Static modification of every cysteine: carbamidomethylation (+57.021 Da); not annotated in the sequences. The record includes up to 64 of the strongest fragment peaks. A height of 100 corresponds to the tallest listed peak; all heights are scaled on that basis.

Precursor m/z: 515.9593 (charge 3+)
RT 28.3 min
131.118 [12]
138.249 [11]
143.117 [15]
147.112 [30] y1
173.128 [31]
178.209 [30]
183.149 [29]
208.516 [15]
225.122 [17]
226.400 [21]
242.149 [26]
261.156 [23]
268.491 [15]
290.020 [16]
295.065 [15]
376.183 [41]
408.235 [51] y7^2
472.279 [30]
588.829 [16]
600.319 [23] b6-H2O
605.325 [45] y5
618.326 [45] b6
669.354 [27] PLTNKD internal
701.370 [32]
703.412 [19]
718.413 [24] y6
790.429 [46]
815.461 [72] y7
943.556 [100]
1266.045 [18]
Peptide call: KISMASIPLTNKDK (90%)
Modifications: none
Molecular formula: C67H120N18O21S
Monoisotopic mass: 1544.8596 Da
Precursor mass error: -2.3 ppm
Bond coverage: 5 of 13
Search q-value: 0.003
Protein match: NADH dehydrogenase subunit G (nuoG, A5FKK1)
Organism: Flavobacterium johnsoniae
Neutral mass: 1544.856 Da
Residues whose order the peaks leave open: K1-S6, T10-D13

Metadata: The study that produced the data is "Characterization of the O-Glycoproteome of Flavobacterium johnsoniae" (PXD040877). Sample: Flavobacterium johnsoniae UW101. Sample details: strain: UW101; extract: SDS-PAGE gel bands, trypsin digest. The peptides come from proteins digested with trypsin. Source instrument: Orbitrap Fusion Lumos.